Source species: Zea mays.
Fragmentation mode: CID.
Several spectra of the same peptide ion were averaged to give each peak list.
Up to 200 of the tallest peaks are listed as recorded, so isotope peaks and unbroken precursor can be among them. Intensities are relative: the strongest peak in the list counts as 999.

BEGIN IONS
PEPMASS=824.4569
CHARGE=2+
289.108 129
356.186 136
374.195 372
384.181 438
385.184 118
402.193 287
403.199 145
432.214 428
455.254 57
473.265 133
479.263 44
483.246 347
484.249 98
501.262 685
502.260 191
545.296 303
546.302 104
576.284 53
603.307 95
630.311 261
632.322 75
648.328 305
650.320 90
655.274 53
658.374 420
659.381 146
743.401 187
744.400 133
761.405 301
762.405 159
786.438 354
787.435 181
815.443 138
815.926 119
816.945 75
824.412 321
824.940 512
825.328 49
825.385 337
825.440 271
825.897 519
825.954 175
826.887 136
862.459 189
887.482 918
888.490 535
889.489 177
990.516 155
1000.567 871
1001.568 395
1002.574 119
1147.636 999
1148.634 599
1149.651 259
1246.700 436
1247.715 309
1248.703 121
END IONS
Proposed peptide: SGGSIVFLTQIIGAER (confident, 99%)
Monoisotopic mass: 1646.8992 Da
Intensity explained: 81%
Order taken from the database: S1-S4, G13-R16
Labelled peaks: y4 (432.21); y5 (545.30); y6 (658.37); y7 (786.44); y8 (887.48); y9 (1000.57); y10 (1147.64); y11 (1246.70); b4 (289.11); b5 (402.19); b6 (501.26); b7 (648.33); b8 (761.41); b9 (862.46); b10 (990.52); b5-H2O (384.18); b6-H2O (483.25); b7-H2O (630.31); b8-H2O (743.40); a5 (374.20); a6 (473.27); prec-H2O++ (815.44); prec-NH3++ (815.93); b5-H2O iso1 (385.18); b5 iso1 (403.20); b6-H2O iso1 (484.25); b6 iso1 (502.26); y5 iso1 (546.30); y6 iso1 (659.38); b8-H2O iso1 (744.40); b8 iso1 (762.41); y7 iso1 (787.44); y8 iso1 (888.49); y8 iso2 (889.49); y9 iso1 (1001.57); y9 iso2 (1002.57); y10 iso1 (1148.63); y10 iso2 (1149.65); y11 iso1 (1247.72); y11 iso2 (1248.70)